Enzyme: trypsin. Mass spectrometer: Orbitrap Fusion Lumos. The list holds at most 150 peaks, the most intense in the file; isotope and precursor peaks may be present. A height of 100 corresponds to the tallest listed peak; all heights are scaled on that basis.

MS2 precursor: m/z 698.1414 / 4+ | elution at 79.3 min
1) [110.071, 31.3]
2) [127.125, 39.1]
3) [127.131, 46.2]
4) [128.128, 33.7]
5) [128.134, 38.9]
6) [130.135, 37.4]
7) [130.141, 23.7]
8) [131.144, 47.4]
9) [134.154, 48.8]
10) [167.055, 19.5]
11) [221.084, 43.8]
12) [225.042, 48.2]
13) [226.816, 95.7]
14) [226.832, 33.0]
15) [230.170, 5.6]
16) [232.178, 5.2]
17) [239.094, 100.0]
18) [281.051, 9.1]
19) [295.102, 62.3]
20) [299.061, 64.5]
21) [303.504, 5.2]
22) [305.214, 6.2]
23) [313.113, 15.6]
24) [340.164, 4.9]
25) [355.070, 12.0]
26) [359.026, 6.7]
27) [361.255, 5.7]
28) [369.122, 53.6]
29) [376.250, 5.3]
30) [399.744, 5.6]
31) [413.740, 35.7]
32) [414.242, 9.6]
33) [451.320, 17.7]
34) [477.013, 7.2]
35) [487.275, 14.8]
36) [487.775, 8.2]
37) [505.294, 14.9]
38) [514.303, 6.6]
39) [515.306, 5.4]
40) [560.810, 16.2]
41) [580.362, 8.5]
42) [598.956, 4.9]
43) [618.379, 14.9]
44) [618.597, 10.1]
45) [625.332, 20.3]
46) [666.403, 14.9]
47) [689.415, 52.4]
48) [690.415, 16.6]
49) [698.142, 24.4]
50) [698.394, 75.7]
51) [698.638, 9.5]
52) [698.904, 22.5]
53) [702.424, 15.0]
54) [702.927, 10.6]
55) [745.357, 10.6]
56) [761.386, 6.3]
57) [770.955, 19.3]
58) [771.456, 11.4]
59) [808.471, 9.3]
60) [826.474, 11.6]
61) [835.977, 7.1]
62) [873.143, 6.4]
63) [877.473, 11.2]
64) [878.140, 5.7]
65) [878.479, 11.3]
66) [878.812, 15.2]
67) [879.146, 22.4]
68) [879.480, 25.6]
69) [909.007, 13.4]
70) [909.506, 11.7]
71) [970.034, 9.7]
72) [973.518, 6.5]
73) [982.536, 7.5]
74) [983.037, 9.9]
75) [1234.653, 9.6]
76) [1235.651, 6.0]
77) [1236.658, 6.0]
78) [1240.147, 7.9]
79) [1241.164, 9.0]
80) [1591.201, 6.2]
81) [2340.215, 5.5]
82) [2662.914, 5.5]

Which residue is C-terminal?
Lysine, symbol K.

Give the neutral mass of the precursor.
Take the m/z, subtract 1.00728, multiply what remains by 4, and you get 2788.536 Da.

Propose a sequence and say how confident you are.
(tmtpro)-AQ(deam)IAHFFEHYK(tmtpro)DLEK(tmtpro)
Confidence in the match: 99%

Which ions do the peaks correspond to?
| m/z | ion |
|---|---|
| 110.071 | imm. H |
| 127.125 | reporter ion |
| 127.131 | reporter ion |
| 128.128 | reporter ion |
| 128.134 | reporter ion |
| 130.135 | reporter ion |
| 130.141 | reporter ion |
| 131.144 | reporter ion |
| 134.154 | reporter ion |
| 305.214 | tag ion |
| 376.250 | b(1) |
| 413.740 | b(5)^2 |
| 414.242 | b(5)^2 isotope |
| 451.320 | y(1) |
| 487.275 | b(6)^2 |
| 487.775 | b(6)^2 isotope |
| 505.294 | b(2) |
| 514.303 | y(7)^3 |
| 560.810 | b(7)^2 |
| 580.362 | y(2) |
| 618.379 | b(3) |
| 625.332 | b(8)^2 |
| 689.415 | b(4) |
| 690.415 | b(4) isotope |
| 698.142 | prec^4 |
| 698.394 | prec^4 isotope |
| 702.424 | y(6)^2 |
| 702.927 | y(6)^2 isotope |
| 770.955 | y(7)^2 |
| 771.456 | y(7)^2 isotope |
| 808.471 | y(4) |
| 826.474 | b(5) |
| 909.007 | y(9)^2 |
| 909.506 | y(9)^2 isotope |
| 982.536 | y(10)^2 |
| 983.037 | y(10)^2 isotope |

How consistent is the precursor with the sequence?
We calculate m/z 698.1415, so the error is -0.2 ppm.

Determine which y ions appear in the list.
y1, y2, y4, y6, y7, y9 and y10.